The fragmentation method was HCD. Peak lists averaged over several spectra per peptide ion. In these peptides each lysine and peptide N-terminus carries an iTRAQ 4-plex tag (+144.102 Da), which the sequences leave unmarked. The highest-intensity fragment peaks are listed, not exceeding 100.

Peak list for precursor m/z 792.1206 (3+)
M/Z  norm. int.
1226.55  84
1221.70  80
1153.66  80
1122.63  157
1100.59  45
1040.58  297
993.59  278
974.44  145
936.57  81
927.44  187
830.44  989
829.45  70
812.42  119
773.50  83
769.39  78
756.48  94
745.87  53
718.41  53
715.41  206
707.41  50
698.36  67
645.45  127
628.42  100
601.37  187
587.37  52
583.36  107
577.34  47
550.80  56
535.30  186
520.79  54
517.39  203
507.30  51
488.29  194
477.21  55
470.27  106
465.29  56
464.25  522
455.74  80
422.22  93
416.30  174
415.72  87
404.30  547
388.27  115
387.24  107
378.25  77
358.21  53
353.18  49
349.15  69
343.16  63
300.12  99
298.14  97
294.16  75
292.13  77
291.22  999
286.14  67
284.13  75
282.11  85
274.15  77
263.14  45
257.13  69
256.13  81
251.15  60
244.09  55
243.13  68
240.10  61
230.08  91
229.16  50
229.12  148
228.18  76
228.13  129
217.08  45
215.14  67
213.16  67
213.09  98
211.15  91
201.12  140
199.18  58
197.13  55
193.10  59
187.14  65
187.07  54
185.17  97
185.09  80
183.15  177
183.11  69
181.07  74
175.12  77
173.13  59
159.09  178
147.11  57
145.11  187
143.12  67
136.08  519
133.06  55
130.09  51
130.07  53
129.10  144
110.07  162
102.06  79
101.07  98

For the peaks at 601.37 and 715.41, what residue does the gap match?
It works out to 114.04, which fits asparagine (N) (residue mass 114.04).

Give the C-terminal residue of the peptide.
K, that is, lysine.

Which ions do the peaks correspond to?
  291.22 y1+
  404.30 y2+
  517.39 y3+
  645.45 y4+
  773.50 y5+
  936.57 y6+
  993.59 y7+
  1122.63 y8+
  1221.70 y9+
  274.15 b1+
  387.24 b2+
  488.29 b3+
  601.37 b4+
  715.41 b5+
  830.44 b6+
  1040.58 b8+
  1153.66 b9+
  628.42 y4-NH3+
  756.48 y5-NH3+
  470.27 b3-H2O+
  583.36 b4-H2O+
  183.15 int(PI-CO)
  185.09 int(DP-CO)
  185.17 int(LV-CO)
  187.07 int(EG)
  187.14 int(IT-CO)
  197.13 int(IT-H2O)
  201.12 int(VE-CO)
  211.15 int(PI)
  213.09 int(DP)
  213.16 int(LV)
  215.14 int(IT)
  228.13 int(IN)
  229.12 int(VE)
  230.08 int(ND)
  257.13 int(QQ)
  286.14 int(VEG)
  292.13 int(YQ)
  343.16 int(IND)
  349.15 int(GYQ)
  477.21 int(GYQQ)
  101.07 immonium Q
  102.06 immonium E
  136.08 immonium Y
  145.11 intact tag

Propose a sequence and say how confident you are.
EITINDPILVEGYQQIIK
Probability: 99%
Lower-ranked matches: n/a